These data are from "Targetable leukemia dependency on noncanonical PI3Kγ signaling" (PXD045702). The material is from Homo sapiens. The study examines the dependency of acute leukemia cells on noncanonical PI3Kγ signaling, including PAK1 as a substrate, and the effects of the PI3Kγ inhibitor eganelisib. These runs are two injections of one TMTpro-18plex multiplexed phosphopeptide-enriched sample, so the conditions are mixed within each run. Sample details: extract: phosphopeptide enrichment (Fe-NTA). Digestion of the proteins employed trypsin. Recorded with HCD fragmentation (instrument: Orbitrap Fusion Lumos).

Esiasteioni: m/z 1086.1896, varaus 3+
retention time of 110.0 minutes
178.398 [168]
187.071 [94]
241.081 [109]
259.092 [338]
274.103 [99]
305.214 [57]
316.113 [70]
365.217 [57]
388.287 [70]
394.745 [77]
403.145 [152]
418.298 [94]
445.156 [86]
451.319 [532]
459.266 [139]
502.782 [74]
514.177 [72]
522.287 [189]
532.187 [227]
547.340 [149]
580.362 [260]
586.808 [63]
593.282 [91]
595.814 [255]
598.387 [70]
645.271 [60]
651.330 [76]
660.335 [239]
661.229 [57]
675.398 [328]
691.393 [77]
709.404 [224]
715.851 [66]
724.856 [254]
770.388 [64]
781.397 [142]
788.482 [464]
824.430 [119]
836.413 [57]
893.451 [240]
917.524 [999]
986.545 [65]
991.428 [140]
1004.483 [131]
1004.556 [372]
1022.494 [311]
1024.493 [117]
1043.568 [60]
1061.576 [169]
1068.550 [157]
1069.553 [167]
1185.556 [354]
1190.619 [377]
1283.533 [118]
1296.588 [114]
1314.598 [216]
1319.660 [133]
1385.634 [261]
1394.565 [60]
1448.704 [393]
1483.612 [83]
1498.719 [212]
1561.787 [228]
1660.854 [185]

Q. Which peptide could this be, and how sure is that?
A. (+304.21)-LEQLESGEEELVLAEYES(+79.97)DEEK(+304.21) [very high]

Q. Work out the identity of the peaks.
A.
187.071 internal-GE
241.081 internal-EE-H2O
259.092 internal-EE
274.103 internal-ESG
305.214 whole tag
316.113 internal-GEE
403.145 internal-ESGE
418.298 b1
445.156 internal-GEEE
451.319 y1
547.340 b2
580.362 y2
593.282 y7-H3PO4(2+)
675.398 b3
691.393 y3-H2O
709.404 y3
788.482 b4
824.430 y4
893.451 y5-H3PO4
917.524 b5
986.545 b6-H2O
991.428 y5
1004.556 b6
1022.494 y6-H3PO4
1043.568 b7-H2O
1061.576 b7
1185.556 y7-H3PO4
1190.619 b8
1283.533 y7
1314.598 y8-H3PO4
1319.660 b9
1385.634 y9-H3PO4
1394.565 y8-H2O
1448.704 b10
1483.612 y9
1498.719 y10-H3PO4
1561.787 b11
1660.854 b12

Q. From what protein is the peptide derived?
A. ATP-dependent DNA helicase DDX11 (DDX11, Q96FC9), residues 187 to 208; number of other genes with the same peptide: 1.

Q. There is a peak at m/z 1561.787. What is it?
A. Peak m/z 1561.787 -> b11: the first 11 residues (LEQLESGEEEL), charge 1+.